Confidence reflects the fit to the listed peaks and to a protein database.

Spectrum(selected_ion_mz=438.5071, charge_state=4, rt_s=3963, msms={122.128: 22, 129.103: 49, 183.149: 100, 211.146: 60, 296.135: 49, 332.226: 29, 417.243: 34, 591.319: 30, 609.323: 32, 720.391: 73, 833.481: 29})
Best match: TGHVITVPLITDATGKK (fairly high)
Theoretical neutral mass: 1749.9989 Da
Mass error: +0.2 ppm
Explained intensity: 89%
Backbone bonds with an ion: 4 of 16
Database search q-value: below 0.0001
Source protein: Tyrosine--tRNA ligase (tyrS, Q04I74)
Organism: Streptococcus pneumoniae
Observed mass: 1749.999 Da
Order not shown by the fragments: T1-H3, V4-L9, T11-T14, G15-K17
Identified fragments:
- 129.10: y1-H2O
- 183.15: internal PL-CO
- 211.15: internal PL
- 296.14: b3
- 332.23: y3
- 417.24: y8^2
- 591.32: b6-H2O
- 720.39: y7
- 833.48: y8

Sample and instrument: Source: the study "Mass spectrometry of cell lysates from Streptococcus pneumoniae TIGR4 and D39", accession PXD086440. The study's record names Streptococcus pneumoniae TIGR4 and Streptococcus pneumoniae D39. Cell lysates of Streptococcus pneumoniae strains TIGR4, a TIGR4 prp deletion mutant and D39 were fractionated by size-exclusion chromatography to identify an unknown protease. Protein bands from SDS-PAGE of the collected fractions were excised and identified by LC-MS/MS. Digestion was done with trypsin. The instrument in this experiment was Q Exactive HF.